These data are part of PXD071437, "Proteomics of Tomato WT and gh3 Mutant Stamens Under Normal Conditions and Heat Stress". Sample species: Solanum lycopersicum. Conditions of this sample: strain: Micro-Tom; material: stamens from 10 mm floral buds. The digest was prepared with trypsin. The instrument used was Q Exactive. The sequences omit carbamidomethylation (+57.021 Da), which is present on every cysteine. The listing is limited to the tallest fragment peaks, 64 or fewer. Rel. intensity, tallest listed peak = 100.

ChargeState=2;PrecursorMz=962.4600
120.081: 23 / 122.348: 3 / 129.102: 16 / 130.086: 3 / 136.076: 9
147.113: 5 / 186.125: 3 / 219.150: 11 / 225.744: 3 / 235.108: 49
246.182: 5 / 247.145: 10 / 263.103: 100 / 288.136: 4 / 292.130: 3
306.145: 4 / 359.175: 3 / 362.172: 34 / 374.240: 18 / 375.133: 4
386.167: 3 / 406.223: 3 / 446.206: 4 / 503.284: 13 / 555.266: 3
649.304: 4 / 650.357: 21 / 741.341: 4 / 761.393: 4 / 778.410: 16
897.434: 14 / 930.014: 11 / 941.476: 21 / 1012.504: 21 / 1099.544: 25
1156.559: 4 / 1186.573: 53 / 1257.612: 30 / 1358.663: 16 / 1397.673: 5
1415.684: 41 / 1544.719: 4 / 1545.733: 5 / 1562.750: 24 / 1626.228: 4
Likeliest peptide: DFVFGTASSAYQFEGAVK, 0.99
Mods: none
Chemical formula: C89H126N20O28
Calculated monoisotopic mass: 1922.9050 Da
Explained intensity: 89%
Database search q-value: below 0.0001
Protein match: Beta-glucosidase (LOC101256510, A0A3Q7EAX7)
Protein positions: 38-55
Taxon: Solanum lycopersicum
Residues the ladder does not order: D1-F2, G15-A16
What each peak is:
- y1, 147.113
- y2, 246.182
- y4, 374.240
- y5, 503.284
- y6, 650.357
- y7, 778.410
- y8, 941.476
- y9, 1012.504
- y10, 1099.544
- y11, 1186.573
- y12, 1257.612
- y13, 1358.663
- y14, 1415.684
- y15, 1562.750
- b2, 263.103
- b3, 362.172
- y1-H2O, 129.102
- y1-NH3, 130.086
- y14-H2O, 1397.673
- y15-NH3, 1545.733
- b6-H2O, 649.304
- a2, 235.108
- int(FV-CO), 219.150
- int(FV), 247.145
- int(FGT-H2O), 288.136
- int(YQ), 292.130
- int(FGT), 306.145
- immonium F, 120.081
- immonium Y, 136.076